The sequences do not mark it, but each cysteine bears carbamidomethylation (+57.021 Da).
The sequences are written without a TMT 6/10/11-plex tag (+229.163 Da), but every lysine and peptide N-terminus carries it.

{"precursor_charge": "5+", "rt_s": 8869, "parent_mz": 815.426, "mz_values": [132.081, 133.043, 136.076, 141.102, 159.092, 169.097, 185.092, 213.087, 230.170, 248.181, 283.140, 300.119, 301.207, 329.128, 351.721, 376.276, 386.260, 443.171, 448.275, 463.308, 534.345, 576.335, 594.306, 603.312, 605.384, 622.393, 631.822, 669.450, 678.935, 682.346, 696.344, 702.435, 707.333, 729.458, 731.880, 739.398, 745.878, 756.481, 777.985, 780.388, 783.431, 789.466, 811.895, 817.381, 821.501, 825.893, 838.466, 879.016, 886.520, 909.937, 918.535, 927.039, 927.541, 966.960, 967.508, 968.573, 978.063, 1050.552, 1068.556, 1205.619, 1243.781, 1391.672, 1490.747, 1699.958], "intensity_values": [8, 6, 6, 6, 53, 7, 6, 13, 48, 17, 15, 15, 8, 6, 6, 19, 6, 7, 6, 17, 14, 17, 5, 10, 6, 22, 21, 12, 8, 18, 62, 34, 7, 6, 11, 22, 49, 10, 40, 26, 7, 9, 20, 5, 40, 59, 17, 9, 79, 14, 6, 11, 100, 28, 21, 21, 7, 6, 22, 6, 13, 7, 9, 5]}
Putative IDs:
1. AFQYVETHGEVCPANWTPDSPTIKPSPAASK (very strong)
Mods: only the fixed ones; Monoisotopic mass: 4072.0973 Da; Matched intensity: 86%; Backbone bonds with an ion: 29 of 30; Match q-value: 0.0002; Organism: Homo sapiens; Order not shown by the fragments: P13-A14
Peaks accounted for:
- imm(C(cam)), 133.043
- imm(Y), 136.076
- internal PA-28, 141.102
- imm(W), 159.092
- internal PA, 169.097
- internal SP, 185.092
- internal PD, 213.087
- cleaved tag, 230.170
- internal PAN, 283.140
- internal PDS, 300.119
- b1, 301.207
- internal CPA, 329.128
- y5^2, 351.721
- y1, 376.276
- internal CPAN, 443.171
- b2, 448.275
- y2, 463.308
- y3, 534.345
- b3, 576.335
- b8-18^2, 594.306
- b8^2, 603.312
- y4, 605.384
- y8^2, 622.393
- b9^2, 631.822
- internal PTIK, 669.450
- y9^2, 678.935
- b10^2, 696.344
- y5, 702.435
- y10^2, 729.458
- b4, 739.398
- b11^2, 745.878
- y11^2, 777.985
- y6, 789.466
- b12-17^2, 817.381
- y12^2, 821.501
- b12^2, 825.893
- b5, 838.466
- y13^2, 879.016
- y7, 886.520
- b14^2, 909.937
- y14-18^2, 918.535
- y14^2, 927.541
- b15^2, 966.960
- b6, 967.508
- y15^2, 978.063
- b7-18, 1050.552
- b7, 1068.556
- b8, 1205.619
- y8, 1243.781
- b10, 1391.672
- b11, 1490.747

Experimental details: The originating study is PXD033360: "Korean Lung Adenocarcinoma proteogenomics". Source species: Homo sapiens. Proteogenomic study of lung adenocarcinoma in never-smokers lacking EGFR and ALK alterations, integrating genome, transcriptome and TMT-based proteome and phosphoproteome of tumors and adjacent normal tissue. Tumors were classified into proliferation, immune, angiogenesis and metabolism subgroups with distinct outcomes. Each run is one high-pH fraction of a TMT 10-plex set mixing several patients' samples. Conditions of this sample: material: lung tissue; clinical group: never-smoker lung adenocarcinoma without EGFR or ALK alteration; extract: tryptic peptides, high-pH reversed-phase fraction, global proteome; fraction: 1. Protease used: trypsin. The peptide ions were fragmented by HCD; the mass spectrometer was Q Exactive.